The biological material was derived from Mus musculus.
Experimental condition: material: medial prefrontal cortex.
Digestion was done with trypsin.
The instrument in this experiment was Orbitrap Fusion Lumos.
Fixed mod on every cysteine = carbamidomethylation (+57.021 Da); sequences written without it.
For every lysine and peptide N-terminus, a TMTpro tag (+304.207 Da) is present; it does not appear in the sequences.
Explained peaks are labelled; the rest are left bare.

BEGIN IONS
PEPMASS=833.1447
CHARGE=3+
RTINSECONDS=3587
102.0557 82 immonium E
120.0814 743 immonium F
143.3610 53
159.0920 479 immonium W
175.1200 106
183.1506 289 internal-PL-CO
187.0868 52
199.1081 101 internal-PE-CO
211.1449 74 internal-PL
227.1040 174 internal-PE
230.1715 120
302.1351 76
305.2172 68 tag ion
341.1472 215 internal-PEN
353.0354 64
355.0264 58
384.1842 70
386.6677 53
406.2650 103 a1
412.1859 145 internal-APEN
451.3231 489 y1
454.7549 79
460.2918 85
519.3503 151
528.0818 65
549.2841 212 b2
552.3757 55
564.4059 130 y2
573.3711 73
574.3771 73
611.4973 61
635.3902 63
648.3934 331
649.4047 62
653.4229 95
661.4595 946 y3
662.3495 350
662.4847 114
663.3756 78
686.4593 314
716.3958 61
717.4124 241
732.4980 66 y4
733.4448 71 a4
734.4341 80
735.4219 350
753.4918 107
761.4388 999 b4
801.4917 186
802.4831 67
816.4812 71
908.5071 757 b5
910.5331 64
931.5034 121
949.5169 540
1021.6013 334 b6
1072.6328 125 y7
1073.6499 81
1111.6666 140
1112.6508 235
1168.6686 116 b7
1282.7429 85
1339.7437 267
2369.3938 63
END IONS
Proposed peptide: EDLVFIFWAPENAPLK
ID confidence: confident, 99%
Mods: only the fixed ones
Matched intensity: 55%
Bonds covered: 10 of 15
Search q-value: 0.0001
Protein's organism: Mus musculus